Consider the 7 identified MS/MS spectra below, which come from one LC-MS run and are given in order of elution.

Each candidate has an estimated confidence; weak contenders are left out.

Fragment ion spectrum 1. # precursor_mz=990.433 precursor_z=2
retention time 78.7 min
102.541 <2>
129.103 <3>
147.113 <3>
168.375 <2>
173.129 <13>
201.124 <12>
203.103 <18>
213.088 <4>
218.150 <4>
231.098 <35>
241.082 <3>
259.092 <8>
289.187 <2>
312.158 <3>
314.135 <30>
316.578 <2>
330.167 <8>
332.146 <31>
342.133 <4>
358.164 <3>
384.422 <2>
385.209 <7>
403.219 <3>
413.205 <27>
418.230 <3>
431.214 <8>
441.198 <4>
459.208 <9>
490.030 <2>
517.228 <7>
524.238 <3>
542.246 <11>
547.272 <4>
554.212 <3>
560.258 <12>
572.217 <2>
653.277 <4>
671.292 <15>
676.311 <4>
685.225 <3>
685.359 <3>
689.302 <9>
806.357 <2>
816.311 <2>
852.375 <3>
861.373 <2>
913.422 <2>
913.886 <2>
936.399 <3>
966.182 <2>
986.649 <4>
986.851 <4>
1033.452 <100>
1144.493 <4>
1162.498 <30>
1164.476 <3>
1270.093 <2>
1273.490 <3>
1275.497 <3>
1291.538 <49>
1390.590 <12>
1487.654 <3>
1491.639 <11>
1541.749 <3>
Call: (+43.01)-SKTETVEEPMEEEEAAK
Conf.: 85%
Other candidates: something else (15%)
Molecular formula: C80H130N20O36S
Organism: Homo sapiens
Neutral mass: 1978.851 Da
Order not shown by the fragments: S1-K2, T3-E4, M10-E11
Assigned peaks: y9 1033.452, y11 1291.538, internal-TE 231.098, internal-TET 332.146, y10 1162.498, internal-TET-H2O 314.135, internal-TE-CO 203.103, y2-NH3 201.124, y12 1390.590, y13 1491.639, internal-ETVE 459.208, internal-TETV 431.214, internal-ETV 330.167, internal-EE 259.092, y9^2 517.228, y5 547.272, internal-TE-H2O 213.088, y10-H2O 1144.493, y6 676.311, y2 218.150, internal-EE-H2O 241.082, y1 147.113, y15-H2O^2 852.375, internal-ETV-H2O 312.158, y1-H2O 129.103, y4 418.230, internal-VEE 358.164, y8 936.399, y15^2 861.373, y3 289.187

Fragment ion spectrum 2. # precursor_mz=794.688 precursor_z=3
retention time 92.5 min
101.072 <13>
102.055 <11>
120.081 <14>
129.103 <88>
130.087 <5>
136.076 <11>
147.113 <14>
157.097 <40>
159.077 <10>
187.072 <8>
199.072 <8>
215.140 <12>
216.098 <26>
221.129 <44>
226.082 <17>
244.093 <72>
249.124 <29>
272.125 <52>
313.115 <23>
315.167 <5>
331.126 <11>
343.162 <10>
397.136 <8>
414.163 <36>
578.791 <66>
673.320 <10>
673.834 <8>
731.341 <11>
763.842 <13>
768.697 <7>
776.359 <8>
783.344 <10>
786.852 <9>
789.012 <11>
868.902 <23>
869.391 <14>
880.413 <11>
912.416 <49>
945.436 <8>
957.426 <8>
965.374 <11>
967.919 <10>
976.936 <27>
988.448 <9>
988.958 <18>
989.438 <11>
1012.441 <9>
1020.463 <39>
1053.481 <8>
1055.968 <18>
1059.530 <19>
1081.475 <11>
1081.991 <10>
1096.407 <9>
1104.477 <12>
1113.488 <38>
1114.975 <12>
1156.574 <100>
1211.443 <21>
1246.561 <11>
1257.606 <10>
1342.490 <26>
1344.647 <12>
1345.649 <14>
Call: GVDASESFEDVGHSSDAREM(+15.99)LK
Conf.: 90%
Molecular formula: C97H152N28O40S
Organism: Homo sapiens
Neutral mass: 2381.042 Da
Order not shown by the fragments: G1-V2, F8-D10, V11-L21
Assigned peaks: a2 129.103, b3 272.125, y16^2 912.416, b2 157.097, y18^2 1020.463, y20^2 1113.488, y17^2 976.936, y15^2 868.902, y19^2 1055.968, y1 147.113, y12 1345.649, imm(F) 120.081, y20-H2O^2 1104.477, y16-CH4SO^2 880.413, p-NH3^3 789.012, imm(E) 102.055, b4 343.162, y14-NH3^2 786.852, a4 315.167, y1-NH3 130.087

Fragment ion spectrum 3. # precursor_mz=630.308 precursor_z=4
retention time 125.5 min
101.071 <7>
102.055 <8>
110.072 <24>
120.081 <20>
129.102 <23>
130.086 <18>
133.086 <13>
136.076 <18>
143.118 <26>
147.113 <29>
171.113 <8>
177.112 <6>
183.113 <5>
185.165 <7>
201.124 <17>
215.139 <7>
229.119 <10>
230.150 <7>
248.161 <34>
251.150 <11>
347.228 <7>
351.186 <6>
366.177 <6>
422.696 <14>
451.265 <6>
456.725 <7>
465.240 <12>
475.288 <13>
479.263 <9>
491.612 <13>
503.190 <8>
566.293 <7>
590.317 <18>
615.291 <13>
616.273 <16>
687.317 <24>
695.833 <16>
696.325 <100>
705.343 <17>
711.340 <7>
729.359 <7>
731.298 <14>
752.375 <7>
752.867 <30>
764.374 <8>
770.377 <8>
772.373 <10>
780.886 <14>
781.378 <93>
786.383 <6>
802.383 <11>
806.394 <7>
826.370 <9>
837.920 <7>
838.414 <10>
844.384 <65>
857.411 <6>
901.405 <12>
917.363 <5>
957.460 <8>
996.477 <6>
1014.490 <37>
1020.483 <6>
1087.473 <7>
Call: LDLHSYDLGIENRDATN(+0.98)DQVTK
Conf.: 95%
Molecular formula: C106H168N30O41
Organism: Homo sapiens
Neutral mass: 2517.203 Da
Order not shown by the fragments: L3-H4, E11-A15
Assigned peaks: y12^2 696.325, y14^2 781.378, b7 844.384, b9 1014.490, y2 248.161, y13^2 752.867, y1 147.113, internal-LG-CO 143.118, imm(H) 110.072, y12-H2O^2 687.317, y1-H2O 129.102, y1-NH3 130.086, imm(Y) 136.076, y5 590.317, a2 201.124, y6 705.343, b7^2 422.696, y4 475.288, y21^3 802.383, internal-LH 251.150, y14-H2O^2 772.373, y15^2+i 838.414, b2 229.119, b4 479.263, b7-H2O 826.370, imm(E) 102.055, internal-HSYD 503.190, internal-LG 171.113, b5 566.293, y15^2 837.920, y2-H2O 230.150, y3 347.228, imm(Q) 101.071, b6 729.359, y7 806.394, y18^2 1020.483, b9-H2O 996.477, a4 451.265, internal-DLH 366.177

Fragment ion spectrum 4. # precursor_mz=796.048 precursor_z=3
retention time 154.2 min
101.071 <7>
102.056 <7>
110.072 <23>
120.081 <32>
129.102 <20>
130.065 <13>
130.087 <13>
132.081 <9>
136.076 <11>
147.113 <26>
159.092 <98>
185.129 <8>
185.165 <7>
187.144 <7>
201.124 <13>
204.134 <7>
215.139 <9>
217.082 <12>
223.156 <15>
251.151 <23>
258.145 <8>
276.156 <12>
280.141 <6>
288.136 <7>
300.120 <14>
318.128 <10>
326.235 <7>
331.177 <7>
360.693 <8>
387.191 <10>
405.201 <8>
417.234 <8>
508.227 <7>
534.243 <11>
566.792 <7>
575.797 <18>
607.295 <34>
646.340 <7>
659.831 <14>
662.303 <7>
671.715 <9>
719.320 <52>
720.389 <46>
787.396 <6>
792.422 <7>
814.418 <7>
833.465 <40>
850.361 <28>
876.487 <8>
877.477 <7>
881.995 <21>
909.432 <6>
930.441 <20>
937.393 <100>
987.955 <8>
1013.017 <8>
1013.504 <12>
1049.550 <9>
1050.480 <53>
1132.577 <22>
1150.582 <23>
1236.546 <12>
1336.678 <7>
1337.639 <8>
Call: AAHGGNVLITDTWISMGQEEEK
Conf.: 99%
Molecular formula: C102H160N28O36S
Organism: Homo sapiens
Neutral mass: 2385.122 Da
Order not shown by the fragments: A1-H3, G4-N6, T10-D11
Assigned peaks: y8 937.393, imm(W) 159.092, y9 1050.480, y6 719.320, b8 720.389, b9 833.465, b7 607.295, y7 850.361, y1 147.113, b12 1150.582, imm(H) 110.072, b12-H2O 1132.577, y1-H2O 129.102, b12^2 575.797, internal-TDT-H2O 300.120, b13-H2O^2 659.831, y1-NH3 130.087, internal-IS 201.124, internal-TD 217.082, y2 276.156, y10 1236.546, y4 534.243, internal-TDT 318.128, y3-H2O 387.191, internal-IT 215.139, b11 1049.550, y2-H2O 258.145, y3 405.201, b9^2 417.234, b8^2 360.693, y5 662.303, imm(Q) 101.071, b12-H2O^2 566.792, imm(E) 102.056, b6 508.227, b13 1336.678, internal-IT-CO 187.144, internal-TW 288.136, b3 280.141

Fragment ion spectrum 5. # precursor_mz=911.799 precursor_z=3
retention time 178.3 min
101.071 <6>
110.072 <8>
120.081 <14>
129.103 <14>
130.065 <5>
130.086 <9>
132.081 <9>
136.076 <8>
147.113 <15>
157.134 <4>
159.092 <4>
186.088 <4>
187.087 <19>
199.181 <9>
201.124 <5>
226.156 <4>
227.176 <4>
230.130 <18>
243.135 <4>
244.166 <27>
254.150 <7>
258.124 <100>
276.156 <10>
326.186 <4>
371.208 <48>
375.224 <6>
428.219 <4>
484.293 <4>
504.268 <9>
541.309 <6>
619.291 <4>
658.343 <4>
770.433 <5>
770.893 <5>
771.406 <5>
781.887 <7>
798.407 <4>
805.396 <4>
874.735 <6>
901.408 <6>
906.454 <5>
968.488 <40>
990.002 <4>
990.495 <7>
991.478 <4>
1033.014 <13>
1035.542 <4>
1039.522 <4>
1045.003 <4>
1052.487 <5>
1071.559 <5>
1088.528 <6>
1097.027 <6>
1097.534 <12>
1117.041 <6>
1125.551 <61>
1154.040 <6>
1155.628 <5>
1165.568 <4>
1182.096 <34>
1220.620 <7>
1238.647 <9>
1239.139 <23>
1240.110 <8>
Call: AWLLGQEPYLSSREIGQSVDEVEK
Conf.: 99%
Molecular formula: C121H189N31O41
Organism: Homo sapiens
Neutral mass: 2732.375 Da
Order not shown by the fragments: A1-W2, P8-L10, S11-Q17, S18-V19
Assigned peaks: b2 258.124, y20^2 1125.551, b3 371.208, y17^2 968.488, y21^2 1182.096, a2 230.130, y1 147.113, y1-H2O 129.103, y18^2 1033.014, y2 276.156, internal-LL-CO 199.181, y4 504.268, y1-NH3 130.086, imm(Y) 136.076, b22-H2O^2 1220.620, y14^2 781.887, y20-NH3^2 1117.041, imm(Q) 101.071, b5 541.309, y19-NH3^2 1088.528, y3 375.224, internal-LS 201.124, internal-GQ 186.088, imm(W) 159.092, internal-LL 227.176, y5 619.291, y7 805.396, b4 484.293, internal-EI 243.135

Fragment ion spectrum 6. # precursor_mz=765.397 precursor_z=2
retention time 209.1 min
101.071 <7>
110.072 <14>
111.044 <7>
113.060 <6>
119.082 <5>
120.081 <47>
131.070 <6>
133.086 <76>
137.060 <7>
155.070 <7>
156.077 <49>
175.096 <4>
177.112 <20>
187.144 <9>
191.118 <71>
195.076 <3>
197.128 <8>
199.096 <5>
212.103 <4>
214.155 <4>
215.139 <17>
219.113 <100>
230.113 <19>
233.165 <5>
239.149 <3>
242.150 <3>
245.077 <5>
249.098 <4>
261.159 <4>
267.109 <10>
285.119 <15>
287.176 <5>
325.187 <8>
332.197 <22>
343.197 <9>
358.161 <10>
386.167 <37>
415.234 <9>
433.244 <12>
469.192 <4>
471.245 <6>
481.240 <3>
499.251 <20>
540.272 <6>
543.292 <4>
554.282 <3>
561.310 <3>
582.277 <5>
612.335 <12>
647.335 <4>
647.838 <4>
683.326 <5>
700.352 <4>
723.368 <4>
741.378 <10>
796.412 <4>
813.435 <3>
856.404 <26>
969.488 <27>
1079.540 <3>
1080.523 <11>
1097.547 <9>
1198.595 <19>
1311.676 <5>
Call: AFLTQLDELLTEH
Conf.: 99%
Molecular formula: C69H108N16O23
Neutral mass: 1528.779 Da
Order not shown by the fragments: A1-F2
Assigned peaks: b2 219.113, a2 191.118, y1 156.077, imm(F) 120.081, y3 386.167, y8 969.488, y7 856.404, b3 332.197, y4 499.251, internal-TQ 230.113, y10 1198.595, internal-LT 215.139, y2 285.119, imm(H) 110.072, b4 433.244, y5 612.335, y9-NH3 1080.523, y6 741.378, internal-LDE 358.161, y2-H2O 267.109, b4-H2O 415.234, y9 1097.547, internal-LTQ 343.197, internal-LT-CO 187.144, internal-LT-H2O 197.128, internal-LTQ-H2O 325.187, imm(Q) 101.071, internal-LDEL 471.245, y9-H2O^2 540.272, internal-DE 245.077, internal-FL-CO 233.165, y11 1311.676, b5-H2O 543.292, y11-H2O^2+i 647.838, internal-FL 261.159, internal-TQ-H2O 212.103, internal-QL-CO 214.155, y11-H2O^2 647.335, y6-H2O 723.368, y4-H2O 481.240, y9-H2O 1079.540, internal-QL 242.150

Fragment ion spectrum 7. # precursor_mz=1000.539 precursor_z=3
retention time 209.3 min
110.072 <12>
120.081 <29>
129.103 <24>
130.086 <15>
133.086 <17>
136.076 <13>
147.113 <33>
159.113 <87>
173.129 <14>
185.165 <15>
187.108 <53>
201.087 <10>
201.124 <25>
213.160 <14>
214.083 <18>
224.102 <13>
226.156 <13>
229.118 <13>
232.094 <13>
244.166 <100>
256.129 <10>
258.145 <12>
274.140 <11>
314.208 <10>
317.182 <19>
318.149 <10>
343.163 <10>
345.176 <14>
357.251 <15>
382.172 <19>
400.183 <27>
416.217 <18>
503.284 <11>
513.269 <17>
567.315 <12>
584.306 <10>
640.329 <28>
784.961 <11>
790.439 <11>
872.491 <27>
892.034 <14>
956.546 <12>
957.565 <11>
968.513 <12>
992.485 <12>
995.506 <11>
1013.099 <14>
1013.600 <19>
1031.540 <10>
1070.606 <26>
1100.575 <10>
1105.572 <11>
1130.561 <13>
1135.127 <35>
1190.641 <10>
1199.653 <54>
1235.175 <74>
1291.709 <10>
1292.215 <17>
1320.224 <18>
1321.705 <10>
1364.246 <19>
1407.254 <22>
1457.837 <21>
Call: SVSSGLAEEDLETLLQSRVLPSSLMLPK
Conf.: 99%
Molecular formula: C130H223N33O45S
Organism: Homo sapiens
Neutral mass: 2998.595 Da
Order not shown by the fragments: S1-V2, T13-L14, L15-L20, P21-M25
Assigned peaks: y2 244.166, a2 159.113, y22^2 1235.175, y21^2 1199.653, b2 187.108, y20^2 1135.127, y1 147.113, b5-H2O 400.183, y8 872.491, y19^2 1070.606, internal-SL 201.124, y1-H2O 129.103, y26^2 1407.254, y18^2+i 1013.600, y24^2 1320.224, internal-SSG-H2O 214.083, y23^2+i 1292.215, b6-H2O 513.269, y3 357.251, internal-VL-CO 185.165, y1-NH3 130.086, internal-SSGL 345.176, y18^2 1013.099, internal-VL 213.160, y16^2 892.034, internal-SL-CO 173.129, internal-SSG 232.094, internal-DL 229.118, y2-H2O 226.156, y17^2 956.546, internal-SGL 258.145, y14^2 784.961, b3 274.140, y21-H2O^2 1190.641, b3-H2O 256.129, y23^2 1291.709, b7-H2O 584.306, b4-H2O 343.163, internal-AE 201.087

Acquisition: The analysed material came from Homo sapiens. The sample: method: Q Exactive, LC-MS/MS. Fragmented by HCD.